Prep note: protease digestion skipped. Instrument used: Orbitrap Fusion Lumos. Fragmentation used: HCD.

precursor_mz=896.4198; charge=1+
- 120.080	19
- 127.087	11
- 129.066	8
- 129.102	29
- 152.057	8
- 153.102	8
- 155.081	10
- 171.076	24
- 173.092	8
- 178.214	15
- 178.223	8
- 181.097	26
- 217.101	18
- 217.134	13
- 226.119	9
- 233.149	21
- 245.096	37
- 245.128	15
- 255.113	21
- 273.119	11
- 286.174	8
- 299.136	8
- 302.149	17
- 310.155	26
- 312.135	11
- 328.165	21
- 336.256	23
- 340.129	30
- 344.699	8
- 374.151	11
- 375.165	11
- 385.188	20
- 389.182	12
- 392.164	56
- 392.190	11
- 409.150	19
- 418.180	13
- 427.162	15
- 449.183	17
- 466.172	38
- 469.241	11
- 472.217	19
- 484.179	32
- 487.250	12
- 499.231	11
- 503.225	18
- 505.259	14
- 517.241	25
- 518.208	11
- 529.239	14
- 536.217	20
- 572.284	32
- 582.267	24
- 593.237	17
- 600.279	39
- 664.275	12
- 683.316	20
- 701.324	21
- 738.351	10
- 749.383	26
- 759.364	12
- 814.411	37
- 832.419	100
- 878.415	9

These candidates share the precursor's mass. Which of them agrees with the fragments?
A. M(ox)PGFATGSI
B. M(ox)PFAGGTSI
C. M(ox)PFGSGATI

C.

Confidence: 0.99
What each peak is:
120.080  F immonium
181.097  b2-CH4SO
217.101  a2
233.149  y2
245.096  b2
273.119  internal GSGA
286.174  y3-H2O
302.149  internal PFG
328.165  b3-CH4SO
385.188  b4-CH4SO
389.182  internal PFGS
392.164  b3
449.183  b4
472.217  b5-CH4SO
487.250  y6-H2O
505.259  y6
517.241  internal PFGSGA
518.208  b5-H2O
529.239  b6-CH4SO
536.217  b5
593.237  b6
600.279  b7-CH4SO
664.275  b7
701.324  b8-CH4SO
749.383  y8
832.419  p-CH4SO
878.415  p-H2O